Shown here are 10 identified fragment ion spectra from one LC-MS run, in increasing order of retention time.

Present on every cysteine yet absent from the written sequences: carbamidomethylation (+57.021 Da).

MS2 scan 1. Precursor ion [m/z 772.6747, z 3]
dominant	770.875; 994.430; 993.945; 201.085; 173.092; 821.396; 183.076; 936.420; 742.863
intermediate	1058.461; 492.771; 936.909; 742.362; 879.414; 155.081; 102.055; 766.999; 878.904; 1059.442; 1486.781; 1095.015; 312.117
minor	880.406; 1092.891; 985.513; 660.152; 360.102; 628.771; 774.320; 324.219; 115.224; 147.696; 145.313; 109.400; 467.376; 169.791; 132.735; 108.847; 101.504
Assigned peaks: 492.771 y8++, 742.362 y13++, 770.875 y14++, 821.396 y15++, 878.904 y16++, 936.420 y17++, 993.945 y18++, 1058.461 y19++, 201.085 b2, 183.076 b2-H2O, 312.117 b3-H2O, 102.055 a1, 173.092 a2, 766.999 precursor-NH3+++, 155.081 int. GP, 360.102 int. EDD
Sequence: EAEDDDTGPEEGSPPKEEKEK 0.90

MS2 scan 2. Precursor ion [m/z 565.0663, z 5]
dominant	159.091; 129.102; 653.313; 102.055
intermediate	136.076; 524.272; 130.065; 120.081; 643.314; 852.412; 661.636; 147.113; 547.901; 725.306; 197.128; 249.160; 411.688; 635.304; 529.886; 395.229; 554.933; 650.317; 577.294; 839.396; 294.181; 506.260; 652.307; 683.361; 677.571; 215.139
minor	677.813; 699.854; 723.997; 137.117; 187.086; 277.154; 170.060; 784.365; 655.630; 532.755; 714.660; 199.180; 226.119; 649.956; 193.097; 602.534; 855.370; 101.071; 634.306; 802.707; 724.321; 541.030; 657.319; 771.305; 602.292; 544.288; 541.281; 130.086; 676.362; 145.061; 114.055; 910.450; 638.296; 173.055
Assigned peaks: 147.113 y1, 294.181 y2, 395.229 y3, 524.272 y4, 653.313 y5, 839.396 y6, 532.755 y9++, 802.707 y21+++, 173.055 b2, 661.636 b19+++, 129.102 y1-H2O, 130.086 y1-NH3, 277.154 y2-NH3, 506.260 y4-H2O, 635.304 y5-H2O, 411.688 y6-NH3++, 145.061 a2, 226.119 int. PGA, 101.071 Imm-Q, 102.055 Imm-E, 120.081 Imm-F, 159.091 Imm-W
Sequence: DGDKPEETQGKAEKDEPGAWEETFK 0.90

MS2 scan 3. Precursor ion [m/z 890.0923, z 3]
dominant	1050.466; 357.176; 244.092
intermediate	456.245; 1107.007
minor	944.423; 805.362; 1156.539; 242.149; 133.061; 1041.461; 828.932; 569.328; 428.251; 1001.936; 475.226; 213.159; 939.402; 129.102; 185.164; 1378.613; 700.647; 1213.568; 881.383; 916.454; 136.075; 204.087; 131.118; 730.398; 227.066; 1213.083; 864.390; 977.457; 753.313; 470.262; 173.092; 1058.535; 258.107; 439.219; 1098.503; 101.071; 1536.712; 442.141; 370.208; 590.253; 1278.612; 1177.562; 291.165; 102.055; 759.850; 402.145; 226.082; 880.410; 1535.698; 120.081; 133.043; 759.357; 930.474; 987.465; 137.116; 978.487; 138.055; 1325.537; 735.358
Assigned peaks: 730.398 y6, 916.454 y8, 1058.535 y10, 944.423 y17++, 1001.936 y18++, 1050.466 y19++, 1107.007 y20++, 1156.539 y21++, 1213.083 y22++, 244.092 b2, 357.176 b3, 456.245 b4, 569.328 b5, 129.102 y1-H2O, 1041.461 y19-H2O++, 226.082 b2-H2O, 227.066 b2-NH3, 439.219 b4-NH3, 428.251 a4, 185.164 int. LV-CO, 213.159 int. LV, 242.149 int. QL, 258.107 int. QE, 101.071 Imm-Q, 102.055 Imm-E
Sequence: DQLVIPDGQEEEQEAAGEGRNQQK 0.90

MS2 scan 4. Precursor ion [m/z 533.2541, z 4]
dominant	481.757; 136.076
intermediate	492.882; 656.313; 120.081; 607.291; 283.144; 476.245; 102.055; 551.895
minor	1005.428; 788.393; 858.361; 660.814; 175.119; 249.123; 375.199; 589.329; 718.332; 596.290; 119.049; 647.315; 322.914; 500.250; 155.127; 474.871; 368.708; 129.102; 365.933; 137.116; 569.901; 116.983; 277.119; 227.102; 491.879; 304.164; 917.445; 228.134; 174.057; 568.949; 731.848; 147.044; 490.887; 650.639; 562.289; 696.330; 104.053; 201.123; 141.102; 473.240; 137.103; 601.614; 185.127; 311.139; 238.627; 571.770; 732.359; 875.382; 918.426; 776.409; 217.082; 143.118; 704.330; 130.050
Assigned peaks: 175.119 y1, 304.164 y2, 368.708 y5++, 481.757 y7++, 596.290 y9++, 660.814 y10++, 718.332 y11++, 568.949 y13+++, 607.291 y14+++, 656.313 y15+++, 311.139 b2, 473.240 y7-NH3++, 283.144 a2, 227.102 int. PE, 500.250 int. DRIN[Deamidated], 788.393 int. PEYIRE, 102.055 Imm-E, 120.081 Imm-F, 136.076 Imm-Y
Sequence: YFDRIN[Deamidated]ENDPEYIRER 0.95

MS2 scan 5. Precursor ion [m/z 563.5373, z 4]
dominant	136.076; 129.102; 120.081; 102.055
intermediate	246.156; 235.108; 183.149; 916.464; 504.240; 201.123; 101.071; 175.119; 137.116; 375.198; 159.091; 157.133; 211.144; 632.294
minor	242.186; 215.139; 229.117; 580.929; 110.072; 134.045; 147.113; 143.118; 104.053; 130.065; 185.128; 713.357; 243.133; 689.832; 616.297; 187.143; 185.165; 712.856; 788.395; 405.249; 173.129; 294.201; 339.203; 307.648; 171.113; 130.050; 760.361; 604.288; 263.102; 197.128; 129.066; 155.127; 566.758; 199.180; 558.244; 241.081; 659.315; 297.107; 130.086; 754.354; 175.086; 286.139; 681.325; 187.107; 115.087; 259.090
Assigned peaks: 175.119 y1, 246.156 y2, 375.198 y3, 504.240 y4, 632.294 y5, 760.361 y6, 616.297 y10++, 689.832 y11++, 754.354 y12++, 713.357 y17+++, 242.186 b2, 405.249 b3, 307.648 y5-H2O++, 681.325 y11-NH3++, 101.071 Imm-Q, 102.055 Imm-E, 120.081 Imm-F, 136.076 Imm-Y
Sequence: LKYPLEEFVKEN[Deamidated]QQEEAR 0.90 / LKYPLEEFVKENQ[Deamidated]QEEAR 0.10

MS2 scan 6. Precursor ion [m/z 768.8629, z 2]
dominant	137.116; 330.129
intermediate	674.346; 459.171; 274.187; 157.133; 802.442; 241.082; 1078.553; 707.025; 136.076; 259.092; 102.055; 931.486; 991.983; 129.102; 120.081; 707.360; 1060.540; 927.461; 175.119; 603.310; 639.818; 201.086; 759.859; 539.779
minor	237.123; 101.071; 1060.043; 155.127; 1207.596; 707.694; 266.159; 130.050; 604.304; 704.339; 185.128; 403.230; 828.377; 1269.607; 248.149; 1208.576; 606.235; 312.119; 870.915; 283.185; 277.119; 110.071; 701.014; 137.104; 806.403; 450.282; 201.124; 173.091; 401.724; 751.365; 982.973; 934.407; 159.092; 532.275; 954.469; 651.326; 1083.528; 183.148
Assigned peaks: 175.119 y1, 274.187 y2, 403.230 y3, 532.275 y4, 603.310 y5, 674.346 y6, 802.442 y7, 401.724 y7++, 931.486 y8, 1078.553 y9, 539.779 y9++, 1207.596 y10, 604.304 y10++, 639.818 y11++, 1060.540 y9-H2O, 759.859 precursor-H2O++, 312.119 int. AEE-H2O, 330.129 int. AEE, 101.071 Imm-Q, 102.055 Imm-E, 120.081 Imm-F
Sequence: [Carbamyl]-SQAEFEKAAEEVR 0.90

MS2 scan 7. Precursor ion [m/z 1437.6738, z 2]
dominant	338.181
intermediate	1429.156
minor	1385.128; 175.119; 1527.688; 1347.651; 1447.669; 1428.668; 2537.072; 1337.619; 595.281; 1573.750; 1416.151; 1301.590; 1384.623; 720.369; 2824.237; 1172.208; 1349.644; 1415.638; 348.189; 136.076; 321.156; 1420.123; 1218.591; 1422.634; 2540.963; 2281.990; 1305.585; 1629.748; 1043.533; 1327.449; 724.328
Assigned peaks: 175.119 y1, 338.181 y2, 595.281 y5, 724.328 y6, 1301.590 y11, 1527.688 y13, 1337.619 y24++, 720.369 b6, 1218.591 b12, 1347.651 b13, 1573.750 b15, 321.156 y2-NH3, 1043.533 b10-NH3, 1428.668 precursor-H2O++, 1429.156 precursor-NH3++, 136.076 Imm-Y
Sequence: AELSYRGPVSGTEPEPVYSMEAADYR 0.90

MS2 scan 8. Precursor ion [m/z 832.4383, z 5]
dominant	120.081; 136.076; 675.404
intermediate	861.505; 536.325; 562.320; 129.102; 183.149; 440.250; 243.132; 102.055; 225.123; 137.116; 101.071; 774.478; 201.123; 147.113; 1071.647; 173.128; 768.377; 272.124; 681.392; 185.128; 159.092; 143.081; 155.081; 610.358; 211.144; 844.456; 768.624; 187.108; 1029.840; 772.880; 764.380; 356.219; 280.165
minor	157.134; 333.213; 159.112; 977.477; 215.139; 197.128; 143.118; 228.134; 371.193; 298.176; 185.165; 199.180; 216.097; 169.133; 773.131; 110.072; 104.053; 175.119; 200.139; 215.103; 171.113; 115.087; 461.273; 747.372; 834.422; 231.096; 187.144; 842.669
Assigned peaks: 147.113 y1, 333.213 y3, 461.273 y4, 562.320 y5, 675.404 y6, 774.478 y7, 861.505 y8, 1071.647 y10, 536.325 y10++, 243.132 b2, 356.219 b3, 1029.840 b26+++, 129.102 y1-H2O, 225.123 b2-H2O, 102.055 a1, 215.139 a2, 280.165 int. PLS-H2O, 298.176 int. PLS, 371.193 int. ELQ, 101.071 Imm-Q, 104.053 Imm-M, 120.081 Imm-F
Sequence: [Acetyl]-SLLNKPKSEMTPEELQKREEEEFNTGPLSVLTQSVK 0.90

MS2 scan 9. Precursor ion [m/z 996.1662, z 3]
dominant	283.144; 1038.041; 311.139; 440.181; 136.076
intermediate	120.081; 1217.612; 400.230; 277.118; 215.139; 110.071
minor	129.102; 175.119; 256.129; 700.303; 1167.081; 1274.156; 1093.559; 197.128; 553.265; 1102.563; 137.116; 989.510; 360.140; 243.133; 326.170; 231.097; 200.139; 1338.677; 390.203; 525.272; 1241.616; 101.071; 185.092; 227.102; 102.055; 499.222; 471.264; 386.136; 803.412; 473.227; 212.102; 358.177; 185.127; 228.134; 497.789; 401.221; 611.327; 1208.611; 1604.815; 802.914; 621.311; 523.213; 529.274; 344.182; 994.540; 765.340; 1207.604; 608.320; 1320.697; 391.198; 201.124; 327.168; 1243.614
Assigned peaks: 175.119 y1, 400.230 y3, 529.274 y4, 1093.559 y9, 1207.604 y10, 1320.697 y11, 1604.815 y13, 802.914 y13++, 989.510 y16++, 1038.041 y17++, 1102.563 y18++, 1167.081 y19++, 1217.612 y20++, 1274.156 y21++, 1338.677 y22++, 311.139 b2, 440.181 b3, 553.265 b4, 1208.611 y20-H2O++, 765.340 b6-H2O, 283.144 a2, 525.272 a4, 197.128 int. IT-H2O, 200.139 int. LN-CO, 215.139 int. IT, 227.102 int. EP, 228.134 int. LN, 231.097 int. TE, 243.133 int. EI, 277.118 int. FE, 326.170 int. EIT-H2O, 344.182 int. EIT, 358.177 int. PPY, 360.140 int. TEE, 390.203 int. FEI, 473.227 int. EITE, 608.320 int. PPYIH, 101.071 Imm-Q, 102.055 Imm-E, 110.071 Imm-H, 120.081 Imm-F, 136.076 Imm-Y, 803.412 y13++ isotope
Sequence: YFEITEEPPYIHFLNTFTSKEPQR 0.99

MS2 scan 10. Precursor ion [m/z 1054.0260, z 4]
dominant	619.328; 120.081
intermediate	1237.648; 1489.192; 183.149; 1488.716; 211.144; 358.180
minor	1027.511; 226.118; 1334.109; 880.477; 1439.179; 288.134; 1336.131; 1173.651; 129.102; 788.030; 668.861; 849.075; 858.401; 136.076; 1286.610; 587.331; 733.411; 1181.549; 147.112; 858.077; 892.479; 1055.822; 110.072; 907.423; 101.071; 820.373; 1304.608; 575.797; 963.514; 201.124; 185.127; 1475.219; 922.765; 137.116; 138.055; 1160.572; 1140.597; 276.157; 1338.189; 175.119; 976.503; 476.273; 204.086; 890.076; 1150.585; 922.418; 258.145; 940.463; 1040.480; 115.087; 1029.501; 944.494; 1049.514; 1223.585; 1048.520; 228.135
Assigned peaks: 147.112 y1, 276.157 y2, 476.273 y4, 733.411 y7, 880.477 y8, 1027.511 y9, 1140.597 y10, 1237.648 y11, 619.328 y11++, 668.861 y12++, 1334.109 b25++, 1439.179 b27++, 1488.716 b28++, 129.102 y1-H2O, 258.145 y2-H2O, 963.514 y9-CH4SO, 1173.651 y11-CH4SO, 587.331 y11-CH4SO++, 288.134 b3-H2O, 1049.514 precursor-H2O++++, 183.149 int. PI-CO, 201.124 int. IS, 211.144 int. PI, 226.118 int. PQ, 228.135 int. IGG, 358.180 int. PLM[Oxidation], 101.071 Imm-Q, 110.072 Imm-H, 120.081 Imm-F
Sequence: ASFPQGPIGGANRDISILQCHGDCDPLVPLM[Oxidation]FGSLTVEK 0.90

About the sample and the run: The sample derives from Homo sapiens. Conditions of this sample: material: prostate tissue (FFPE radical prostatectomy); extract: whole cell protein extract, SAX fractionated; method: Super-SILAC spike-in reference, Q Exactive. Protein digestion was performed with trypsin. Tandem mass spectra were obtained by HCD.